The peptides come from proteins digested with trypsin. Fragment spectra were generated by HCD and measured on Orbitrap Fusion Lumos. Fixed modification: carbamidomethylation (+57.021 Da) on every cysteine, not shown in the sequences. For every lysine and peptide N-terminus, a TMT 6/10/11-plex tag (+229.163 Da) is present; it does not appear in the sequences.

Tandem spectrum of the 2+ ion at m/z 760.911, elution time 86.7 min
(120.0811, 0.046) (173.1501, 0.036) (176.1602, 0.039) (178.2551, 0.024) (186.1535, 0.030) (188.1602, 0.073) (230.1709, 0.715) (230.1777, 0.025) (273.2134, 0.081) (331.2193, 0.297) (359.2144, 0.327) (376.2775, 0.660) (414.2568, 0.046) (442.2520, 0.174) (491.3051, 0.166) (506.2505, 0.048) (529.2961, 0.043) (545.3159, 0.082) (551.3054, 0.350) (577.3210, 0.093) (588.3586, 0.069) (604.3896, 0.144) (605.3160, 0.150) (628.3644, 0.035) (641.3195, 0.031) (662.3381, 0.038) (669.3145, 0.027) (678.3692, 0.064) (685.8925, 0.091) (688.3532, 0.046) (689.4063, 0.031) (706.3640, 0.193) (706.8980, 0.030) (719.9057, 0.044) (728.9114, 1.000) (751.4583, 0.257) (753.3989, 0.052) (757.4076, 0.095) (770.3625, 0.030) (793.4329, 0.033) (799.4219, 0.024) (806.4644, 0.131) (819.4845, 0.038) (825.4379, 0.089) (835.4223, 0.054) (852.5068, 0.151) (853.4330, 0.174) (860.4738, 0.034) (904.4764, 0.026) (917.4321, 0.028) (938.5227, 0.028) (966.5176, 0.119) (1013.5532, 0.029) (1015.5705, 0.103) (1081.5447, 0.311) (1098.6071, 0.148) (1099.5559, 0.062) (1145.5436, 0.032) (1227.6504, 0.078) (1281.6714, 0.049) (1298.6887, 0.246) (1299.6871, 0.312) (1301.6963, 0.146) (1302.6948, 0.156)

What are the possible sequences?
1) EM(ox)YTFLDK 99%

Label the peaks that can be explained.
immonium F	120.0811
cleaved tag	230.1709
a1	331.2193
b1	359.2144
y1	376.2775
b2-64	442.2520
y2	491.3051
b2	506.2505
y3	604.3896
b3-64	605.3160
a3	641.3195
b3	669.3145
b4-64	706.3640
p-64^2	728.9114
y4	751.4583
b4	770.3625
y5	852.5068
b5-64	853.4330
b5	917.4321
b6-64	966.5176
y6	1015.5705
b7-64	1081.5447
y7-64	1098.6071
b7	1145.5436

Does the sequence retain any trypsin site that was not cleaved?
Zero missed sites.

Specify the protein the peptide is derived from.
Histidine--tRNA ligase (hisS, B8FQR7), residues 64 to 71.

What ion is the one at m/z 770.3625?
That's b4 at m/z 770.3625, in other words the first 4 residues (EMYT), charge 1+.